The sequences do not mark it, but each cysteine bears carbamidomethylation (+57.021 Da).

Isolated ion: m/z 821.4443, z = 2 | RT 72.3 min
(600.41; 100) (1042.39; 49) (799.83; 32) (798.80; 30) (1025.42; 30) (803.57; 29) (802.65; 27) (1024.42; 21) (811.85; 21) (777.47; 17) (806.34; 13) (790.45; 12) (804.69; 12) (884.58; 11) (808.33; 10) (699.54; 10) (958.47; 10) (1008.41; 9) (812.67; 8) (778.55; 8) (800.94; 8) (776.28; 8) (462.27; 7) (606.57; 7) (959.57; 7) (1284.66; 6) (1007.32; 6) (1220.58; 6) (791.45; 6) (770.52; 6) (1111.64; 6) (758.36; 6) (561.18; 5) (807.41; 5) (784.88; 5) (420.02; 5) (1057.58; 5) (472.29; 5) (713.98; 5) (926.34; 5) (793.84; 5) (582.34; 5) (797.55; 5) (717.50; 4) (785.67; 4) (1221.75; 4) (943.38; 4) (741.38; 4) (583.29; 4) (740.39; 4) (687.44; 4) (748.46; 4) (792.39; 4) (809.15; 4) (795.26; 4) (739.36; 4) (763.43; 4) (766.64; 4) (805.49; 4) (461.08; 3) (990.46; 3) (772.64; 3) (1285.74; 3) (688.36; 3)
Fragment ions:
y6	600.41
y7	699.54
y8	770.52
y9	884.58
y14²⁺	713.98
b7	758.36
b9	943.38
b10	1042.39
y6-H2O	582.34
b7-H2O	740.39
b7-NH3	741.38
b10-H2O	1024.42
First choice: NTDSLNLNAVPGTVVK [90%]
PTMs: none
Theoretical neutral mass: 1640.8733 Da
Matched intensity: 33%
Cleavages seen: 5 of 15
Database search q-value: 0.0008
Protein match: Fork head protein homolog 1 (FKH1, P40466)
Protein positions: 81-96
Taxon: Saccharomyces cerevisiae
Residues whose order the peaks leave open: N1-T2, D3-L7, P11-K16

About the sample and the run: The sample is from Saccharomyces cerevisiae. Recorded for this sample: material: daughter cells; treatment: alpha-factor synchronization; time: one cell cycle after G1 release; fraction: fraction 8. Proteolysis was carried out with trypsin. The mass spectrometer used for acquisition was LTQ Orbitrap. Fragment tolerance: 0.5 m/z.